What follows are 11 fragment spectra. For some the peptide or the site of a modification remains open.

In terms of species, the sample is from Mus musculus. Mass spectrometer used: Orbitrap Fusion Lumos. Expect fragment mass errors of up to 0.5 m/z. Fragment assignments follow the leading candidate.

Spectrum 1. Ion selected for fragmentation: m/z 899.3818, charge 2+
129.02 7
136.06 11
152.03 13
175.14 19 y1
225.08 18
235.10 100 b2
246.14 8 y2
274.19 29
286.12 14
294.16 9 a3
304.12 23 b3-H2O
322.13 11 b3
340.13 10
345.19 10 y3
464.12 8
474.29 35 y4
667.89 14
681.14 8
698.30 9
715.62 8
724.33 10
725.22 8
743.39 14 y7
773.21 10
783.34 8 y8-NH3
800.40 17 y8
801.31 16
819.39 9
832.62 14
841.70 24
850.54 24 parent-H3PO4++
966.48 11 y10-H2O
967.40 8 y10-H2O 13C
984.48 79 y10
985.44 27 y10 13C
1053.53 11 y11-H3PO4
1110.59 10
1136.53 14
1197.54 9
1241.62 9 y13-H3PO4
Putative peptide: HPSHSTS[Phospho]PSGPGDEVAR [0.85]; or HPSHS[Phospho]TSPSGPGDEVAR [0.05]
Modified residues: phosphorylation on S7
Calculated monoisotopic mass: 1796.7479 Da
Precursor mass error: +0.6 ppm

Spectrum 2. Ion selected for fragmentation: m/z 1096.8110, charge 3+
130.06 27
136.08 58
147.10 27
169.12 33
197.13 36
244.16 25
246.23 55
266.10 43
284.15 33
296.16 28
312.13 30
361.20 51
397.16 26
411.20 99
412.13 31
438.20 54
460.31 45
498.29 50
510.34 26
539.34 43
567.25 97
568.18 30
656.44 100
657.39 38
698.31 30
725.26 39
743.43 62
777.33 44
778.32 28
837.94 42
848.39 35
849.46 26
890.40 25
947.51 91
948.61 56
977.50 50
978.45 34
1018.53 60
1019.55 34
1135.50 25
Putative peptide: no peptide assigned

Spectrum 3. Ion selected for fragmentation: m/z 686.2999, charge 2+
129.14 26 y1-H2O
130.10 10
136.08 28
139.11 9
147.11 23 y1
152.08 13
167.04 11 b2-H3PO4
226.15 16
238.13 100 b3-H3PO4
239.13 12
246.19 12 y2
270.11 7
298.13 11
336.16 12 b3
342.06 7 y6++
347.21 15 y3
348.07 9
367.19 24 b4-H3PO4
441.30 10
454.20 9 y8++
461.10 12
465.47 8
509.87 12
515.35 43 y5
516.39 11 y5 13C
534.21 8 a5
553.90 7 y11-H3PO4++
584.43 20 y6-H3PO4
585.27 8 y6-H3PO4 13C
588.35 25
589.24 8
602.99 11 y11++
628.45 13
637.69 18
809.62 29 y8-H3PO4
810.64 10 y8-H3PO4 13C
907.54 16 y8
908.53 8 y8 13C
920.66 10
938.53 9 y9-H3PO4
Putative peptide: S[Phospho]PAEPKS[Phospho]PATVK [0.99]
Modified residues: phosphorylation on S1 and phosphorylation on S7
Calculated monoisotopic mass: 1370.5884 Da
Precursor mass error: -2.3 ppm

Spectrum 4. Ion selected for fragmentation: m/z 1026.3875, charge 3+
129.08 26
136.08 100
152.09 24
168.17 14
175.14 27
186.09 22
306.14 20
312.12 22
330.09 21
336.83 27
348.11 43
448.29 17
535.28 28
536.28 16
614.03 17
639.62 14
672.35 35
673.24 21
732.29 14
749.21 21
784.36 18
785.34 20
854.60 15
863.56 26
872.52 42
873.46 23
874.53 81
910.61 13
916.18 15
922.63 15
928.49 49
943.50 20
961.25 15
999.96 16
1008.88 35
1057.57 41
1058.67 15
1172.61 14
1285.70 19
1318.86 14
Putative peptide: unassigned

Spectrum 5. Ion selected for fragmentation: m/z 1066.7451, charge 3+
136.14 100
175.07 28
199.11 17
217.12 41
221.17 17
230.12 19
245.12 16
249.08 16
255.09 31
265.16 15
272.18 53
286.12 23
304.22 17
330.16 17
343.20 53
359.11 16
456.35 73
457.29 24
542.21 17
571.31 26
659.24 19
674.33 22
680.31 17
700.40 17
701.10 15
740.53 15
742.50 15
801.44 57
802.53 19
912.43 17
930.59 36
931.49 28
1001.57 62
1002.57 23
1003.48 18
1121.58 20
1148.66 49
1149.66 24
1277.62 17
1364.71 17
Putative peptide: none found

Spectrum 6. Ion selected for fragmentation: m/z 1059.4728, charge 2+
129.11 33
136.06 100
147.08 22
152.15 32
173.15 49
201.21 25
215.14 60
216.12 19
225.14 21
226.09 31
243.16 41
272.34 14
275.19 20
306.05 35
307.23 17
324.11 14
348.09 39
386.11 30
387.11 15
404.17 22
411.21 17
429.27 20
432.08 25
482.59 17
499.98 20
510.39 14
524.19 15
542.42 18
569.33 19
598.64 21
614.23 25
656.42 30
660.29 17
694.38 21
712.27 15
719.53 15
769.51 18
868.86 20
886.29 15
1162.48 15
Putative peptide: unknown

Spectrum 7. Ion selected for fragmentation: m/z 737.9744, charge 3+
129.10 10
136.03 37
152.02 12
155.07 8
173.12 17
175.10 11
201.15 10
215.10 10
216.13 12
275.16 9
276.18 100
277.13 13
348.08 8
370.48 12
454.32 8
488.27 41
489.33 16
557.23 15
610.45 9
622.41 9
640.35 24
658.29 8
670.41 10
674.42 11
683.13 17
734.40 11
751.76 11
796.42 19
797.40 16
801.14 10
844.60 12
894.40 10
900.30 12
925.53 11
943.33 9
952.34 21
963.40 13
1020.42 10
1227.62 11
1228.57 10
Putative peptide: unknown

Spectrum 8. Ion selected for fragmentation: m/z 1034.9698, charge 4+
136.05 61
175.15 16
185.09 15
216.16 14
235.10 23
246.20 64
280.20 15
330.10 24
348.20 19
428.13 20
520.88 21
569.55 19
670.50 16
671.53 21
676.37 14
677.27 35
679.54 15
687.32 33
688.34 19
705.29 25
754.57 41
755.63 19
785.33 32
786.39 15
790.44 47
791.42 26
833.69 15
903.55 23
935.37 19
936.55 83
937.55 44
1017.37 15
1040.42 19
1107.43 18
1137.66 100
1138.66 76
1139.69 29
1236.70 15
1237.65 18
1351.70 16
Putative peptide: unidentified

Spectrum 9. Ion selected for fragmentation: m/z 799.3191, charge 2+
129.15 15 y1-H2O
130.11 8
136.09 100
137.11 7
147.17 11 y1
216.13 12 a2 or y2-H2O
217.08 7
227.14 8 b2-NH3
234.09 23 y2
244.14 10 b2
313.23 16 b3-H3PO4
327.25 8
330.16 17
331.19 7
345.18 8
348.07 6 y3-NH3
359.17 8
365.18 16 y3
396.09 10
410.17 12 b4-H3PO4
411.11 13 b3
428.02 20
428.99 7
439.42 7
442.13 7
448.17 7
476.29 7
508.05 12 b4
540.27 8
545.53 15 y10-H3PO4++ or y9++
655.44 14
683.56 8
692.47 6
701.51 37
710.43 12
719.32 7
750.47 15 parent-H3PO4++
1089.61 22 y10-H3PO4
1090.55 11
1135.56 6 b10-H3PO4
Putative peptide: SRS[Phospho]PSTES[Phospho]QLMSK [0.40]; or SRS[Phospho]PS[Phospho]TESQLMSK [0.30]; or SRS[Phospho]PST[Phospho]ESQLMSK [0.20]

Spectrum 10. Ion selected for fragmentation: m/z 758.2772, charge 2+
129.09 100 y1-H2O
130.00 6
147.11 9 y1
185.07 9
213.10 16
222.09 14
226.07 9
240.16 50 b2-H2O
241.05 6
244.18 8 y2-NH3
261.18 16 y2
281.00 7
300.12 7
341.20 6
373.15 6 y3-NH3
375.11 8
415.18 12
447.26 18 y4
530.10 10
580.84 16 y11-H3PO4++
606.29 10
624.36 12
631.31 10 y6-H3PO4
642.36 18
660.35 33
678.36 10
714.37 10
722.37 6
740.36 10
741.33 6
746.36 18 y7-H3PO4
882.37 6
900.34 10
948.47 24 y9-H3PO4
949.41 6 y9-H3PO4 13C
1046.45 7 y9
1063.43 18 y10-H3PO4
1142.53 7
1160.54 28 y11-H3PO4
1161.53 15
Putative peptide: EKPDSDDS[Phospho]DGENK [0.90]; or EKPDS[Phospho]DDSDGENK [0.05]
Modified residues: phosphorylation on S8
Calculated monoisotopic mass: 1514.5410 Da
Precursor mass error: -0.8 ppm

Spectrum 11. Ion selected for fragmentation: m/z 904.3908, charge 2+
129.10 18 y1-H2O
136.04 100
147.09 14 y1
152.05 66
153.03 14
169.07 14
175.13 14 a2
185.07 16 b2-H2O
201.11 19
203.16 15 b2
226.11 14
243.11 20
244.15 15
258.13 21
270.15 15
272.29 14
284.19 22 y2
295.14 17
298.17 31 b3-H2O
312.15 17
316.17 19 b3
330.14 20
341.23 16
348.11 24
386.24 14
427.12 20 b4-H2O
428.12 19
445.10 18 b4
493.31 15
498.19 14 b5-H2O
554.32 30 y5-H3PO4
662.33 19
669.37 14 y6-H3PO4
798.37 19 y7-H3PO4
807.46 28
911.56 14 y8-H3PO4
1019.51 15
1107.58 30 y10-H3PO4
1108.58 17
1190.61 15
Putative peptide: DSLEASPVLEDNSS[Phospho]HK [0.50]; or DSLEASPVLEDNS[Phospho]SHK [0.45]